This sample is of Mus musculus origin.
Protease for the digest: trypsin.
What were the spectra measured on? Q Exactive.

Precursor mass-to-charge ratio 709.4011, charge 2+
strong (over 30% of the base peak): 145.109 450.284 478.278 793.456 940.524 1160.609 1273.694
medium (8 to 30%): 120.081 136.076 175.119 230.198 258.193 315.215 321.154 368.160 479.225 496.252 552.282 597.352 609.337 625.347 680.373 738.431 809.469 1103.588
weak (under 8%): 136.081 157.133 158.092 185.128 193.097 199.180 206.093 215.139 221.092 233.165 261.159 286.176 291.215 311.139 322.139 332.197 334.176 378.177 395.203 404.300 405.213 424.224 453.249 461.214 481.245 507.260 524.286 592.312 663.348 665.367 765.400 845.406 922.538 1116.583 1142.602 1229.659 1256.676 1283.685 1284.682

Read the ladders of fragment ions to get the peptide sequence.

The neutral mass is 1416.788 Da for the 2+ precursor at m/z 709.4011.

y ladder from the C-terminus, baseline water + proton = 19.018:
y1 175.119: +156.101 = R
y3 395.203: +220.084 = a gap that may be G + Y (this step gives no order)
y4 496.252: +101.049 = T
y5 609.337: +113.085 = L/I
y6 680.373: +71.036 = A
y7 793.456: +113.083 = L/I
y8 940.524: +147.068 = F
y9 1103.588: +163.064 = Y
y10 1160.609: +57.021 = G
MH+ minus the last y ion: 257.19 = L/I with the terminal +144.10

b fragments, read from the N-terminus, starting with one proton (1.007):
b1 258.193: +257.186 = L/I with the terminal +144.10
b2 315.215: +57.022 = G
b3 478.278: +163.063 = Y
b4 625.347: +147.069 = F
b5 738.431: +113.084 = L/I
b6 809.469: +71.038 = A

These steps get as far as [iTRAQ4plex]-LGYFLALT<220.084>R, leaving the gaps open. Leu and Ile weigh the same, so both are written L.

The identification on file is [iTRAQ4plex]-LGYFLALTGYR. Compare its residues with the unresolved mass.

GY weighs 220.085, for the gap of 220.084.
The whole peptide comes to 1416.789 Da, against 1416.788 measured.

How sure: 99%
Fragment matches:
y1+	175.119
y3+	395.203
y4+	496.252
y5+	609.337
y6+	680.373
y7+	793.456
y8+	940.524
y9+	1103.588
y10+	1160.609
b1+	258.193
b2+	315.215
b3+	478.278
b4+	625.347
b5+	738.431
b6+	809.469
y1-NH3+	158.092
y2-NH3+	321.154
y3-NH3+	378.177
y4-NH3+	479.225
y5-NH3+	592.312
y6-NH3+	663.348
y10-H2O+	1142.602
a1+	230.198
a3+	450.284
a4+	597.352
int LA-CO	157.133
int LA	185.128
int GY-CO	193.097
int LT	215.139
int GY	221.092
int FL-CO	233.165
int FL	261.159
int ALT	286.176
int YF	311.139
int TGY	322.139
int FLA	332.197
int GYF	368.160
int YFL	424.224
int GYFL	481.245
imm(F)	120.081
imm(Y)	136.076
cleaved tag	145.109